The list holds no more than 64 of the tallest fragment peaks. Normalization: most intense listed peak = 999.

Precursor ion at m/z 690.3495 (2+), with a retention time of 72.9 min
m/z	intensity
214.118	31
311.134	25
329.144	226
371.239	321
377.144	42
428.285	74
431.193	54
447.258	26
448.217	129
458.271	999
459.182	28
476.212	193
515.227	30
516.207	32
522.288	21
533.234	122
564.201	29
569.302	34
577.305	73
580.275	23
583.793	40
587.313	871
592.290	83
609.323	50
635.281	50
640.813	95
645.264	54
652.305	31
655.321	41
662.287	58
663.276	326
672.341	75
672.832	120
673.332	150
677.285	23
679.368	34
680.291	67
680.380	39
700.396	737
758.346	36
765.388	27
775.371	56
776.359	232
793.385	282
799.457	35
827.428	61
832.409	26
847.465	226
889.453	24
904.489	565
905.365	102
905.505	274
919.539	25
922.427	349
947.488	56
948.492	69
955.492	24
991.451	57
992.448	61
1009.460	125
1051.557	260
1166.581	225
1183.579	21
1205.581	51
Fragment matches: 214.118 -> b2+ | 311.134 -> b3-H2O+ | 329.144 -> b3+ | 371.239 -> y3+ | 377.144 -> int(NDF) | 448.217 -> a4+ | 458.271 -> y4+ | 459.182 -> b4-NH3+ | 476.212 -> b4+ | 515.227 -> b5-H2O+ | 516.207 -> b5-NH3+ | 533.234 -> b5+ | 569.302 -> y5-H2O+ | 583.793 -> y10++ | 587.313 -> y5+ | 640.813 -> y11++ | 662.287 -> b6-H2O+ | 663.276 -> b6-NH3+ | 700.396 -> y6+ | 765.388 -> a7+ | 775.371 -> b7-H2O+ | 776.359 -> b7-NH3+ | 793.385 -> b7+ | 847.465 -> y7+ | 904.489 -> y8+ | 922.427 -> b8+ | 991.451 -> b9-H2O+ | 992.448 -> b9-H2O+ 13C | 1009.460 -> b9+ | 1051.557 -> y9+ | 1166.581 -> y10+ | 1205.581 -> b11+
Peptide matches:
* VNDFGFIESPVR	99%
Mods: none; Monoisotopic mass: 1378.6881 Da; Mass error: -2.7 ppm; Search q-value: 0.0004; Precursor neutral mass: 1378.684 Da

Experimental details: The protease used was trypsin. MS2 spectra: CID, acquired on LTQ Orbitrap Velos.